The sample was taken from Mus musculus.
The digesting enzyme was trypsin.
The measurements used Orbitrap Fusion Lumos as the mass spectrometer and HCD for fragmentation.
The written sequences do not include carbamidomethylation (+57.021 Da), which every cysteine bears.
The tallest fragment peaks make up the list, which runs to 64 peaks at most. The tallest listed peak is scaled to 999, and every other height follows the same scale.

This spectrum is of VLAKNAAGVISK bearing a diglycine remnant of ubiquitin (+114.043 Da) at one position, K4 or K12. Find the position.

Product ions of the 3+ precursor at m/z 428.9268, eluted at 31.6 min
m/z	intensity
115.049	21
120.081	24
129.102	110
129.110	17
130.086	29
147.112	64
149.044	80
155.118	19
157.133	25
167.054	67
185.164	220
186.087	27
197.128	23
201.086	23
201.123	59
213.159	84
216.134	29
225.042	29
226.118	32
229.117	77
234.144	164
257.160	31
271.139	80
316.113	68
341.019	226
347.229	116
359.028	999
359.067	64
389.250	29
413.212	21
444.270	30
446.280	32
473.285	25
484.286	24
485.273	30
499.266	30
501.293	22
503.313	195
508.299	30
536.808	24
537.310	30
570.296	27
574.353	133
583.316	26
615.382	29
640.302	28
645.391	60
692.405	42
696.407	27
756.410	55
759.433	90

With the modification on K4 there is a fit to y_2 at 234.144, y_5 at 503.313 and y_6 at 574.353; with it on K12 there is not. K4 is the site: VLAK[GG]NAAGVISK.

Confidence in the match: very strong
What each peak is:
ion	m/z
a_2	185.164
y_5	503.313
y_2	234.144
y_6	574.353
y_3	347.229
y_1-H2O	129.102
y_8	759.433
b_2	213.159
y_1	147.112
y_7	645.391
y_10++ 13C	537.310
y_2-H2O	216.134
y_1-NH3	130.086
y_10++	536.808
y_9++	501.293